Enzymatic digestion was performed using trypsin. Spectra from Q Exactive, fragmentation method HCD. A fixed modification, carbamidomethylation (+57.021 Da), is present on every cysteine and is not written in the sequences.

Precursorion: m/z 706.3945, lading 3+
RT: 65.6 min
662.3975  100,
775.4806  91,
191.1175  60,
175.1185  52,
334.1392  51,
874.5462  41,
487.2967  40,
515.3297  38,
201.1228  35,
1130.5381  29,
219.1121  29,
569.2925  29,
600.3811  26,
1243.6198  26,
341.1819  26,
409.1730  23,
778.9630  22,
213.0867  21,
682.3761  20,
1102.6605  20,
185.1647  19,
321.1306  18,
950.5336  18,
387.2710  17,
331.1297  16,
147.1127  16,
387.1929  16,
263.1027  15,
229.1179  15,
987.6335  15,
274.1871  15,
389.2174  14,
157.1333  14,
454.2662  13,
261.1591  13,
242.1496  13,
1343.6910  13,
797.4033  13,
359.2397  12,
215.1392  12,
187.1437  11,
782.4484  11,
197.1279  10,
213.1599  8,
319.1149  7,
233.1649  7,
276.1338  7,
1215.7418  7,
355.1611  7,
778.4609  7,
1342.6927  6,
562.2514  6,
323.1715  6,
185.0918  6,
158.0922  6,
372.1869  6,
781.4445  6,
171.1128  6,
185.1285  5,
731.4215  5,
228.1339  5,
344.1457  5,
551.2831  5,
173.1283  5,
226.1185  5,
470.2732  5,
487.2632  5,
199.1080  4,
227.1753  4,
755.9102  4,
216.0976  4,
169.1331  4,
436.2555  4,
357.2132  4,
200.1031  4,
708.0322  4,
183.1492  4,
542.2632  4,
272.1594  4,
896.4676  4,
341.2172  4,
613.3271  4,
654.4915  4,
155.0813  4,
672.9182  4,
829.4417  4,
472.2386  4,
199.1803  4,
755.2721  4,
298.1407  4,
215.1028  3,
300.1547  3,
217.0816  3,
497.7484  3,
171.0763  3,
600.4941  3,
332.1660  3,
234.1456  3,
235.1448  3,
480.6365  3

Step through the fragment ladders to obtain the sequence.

With m/z 706.3945 and charge 3+, the precursor has a neutral mass of 2116.162 Da.

y ions, from the C-terminus, starting at water plus a proton (19.018):
y1 175.1185: +156.1007 = R
y2 274.1871: +99.0686 = V
y3 387.2710: +113.0839 = L/I
y4 515.3297: +128.0587 = Q
y5 662.3975: +147.0678 = F
y6 775.4806: +113.0831 = L/I
y7 874.5462: +99.0656 = V
y8 987.6335: +113.0873 = L/I
y9 1102.6605: +115.0270 = D
y10 1215.7418: +113.0813 = L/I
Going from the last y ion to the whole peptide (MH+): 901.43 = an open gap

The b-ion series, read from the N-terminus, with a start of 1.007 (one proton):
b2 219.1121: +218.1048 = possibly A + F (order not shown)
b3 334.1392: +115.0271 = D
b5 562.2514: +228.1122 = possibly D + L/I, or E + V, or M + P (order not shown)
b ion 1130.5381: +568.2867 = an open gap
b ion 1243.6198: +113.0817 = L/I
b ion 1342.6927: +99.0729 = V

From b 562.2514, y 1215.7418 and the neutral mass: 340.18 = an open gap

Sequence with mass gaps: {218.1048}D{228.1122}{340.18}LDLVLFQLVR. Mass does not tell L from I, so L stands for either.

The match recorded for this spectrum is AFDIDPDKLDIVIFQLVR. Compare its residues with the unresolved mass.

- AF: calculated 218.106, observed 218.1048
- ID: calculated 228.111, observed 228.1122
- PDK: calculated 340.175, observed 340.18
Whole peptide: calculated 2116.157 Da, measured 2116.162.

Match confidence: 0.99
Peak identities:
  175.1185 y1
  274.1871 y2
  387.2710 y3
  515.3297 y4
  662.3975 y5
  775.4806 y6
  874.5462 y7
  987.6335 y8
  1102.6605 y9
  1215.7418 y10
  778.4609 y13(2+)
  219.1121 b2
  334.1392 b3
  562.2514 b5
  1130.5381 b10
  1243.6198 b11
  1342.6927 b12
  158.0922 y1-NH3
  191.1175 a2
  185.0918 int. DP-CO
  185.1647 int. IV-CO
  201.1228 int. DI-CO
  213.0867 int. DP
  213.1599 int. IV
  229.1179 int. DI
  233.1649 int. IF-CO
  242.1496 int. QL
  261.1591 int. IF
  263.1027 int. FD
  276.1338 int. FQ
  341.1819 int. PDK
  341.2172 int. QLV
  344.1457 int. DID
  357.2132 int. DKL
  389.2174 int. IFQ
  454.2662 int. PDKL
  472.2386 int. DKLD
  569.2925 int. PDKLD
  682.3761 int. PDKLDI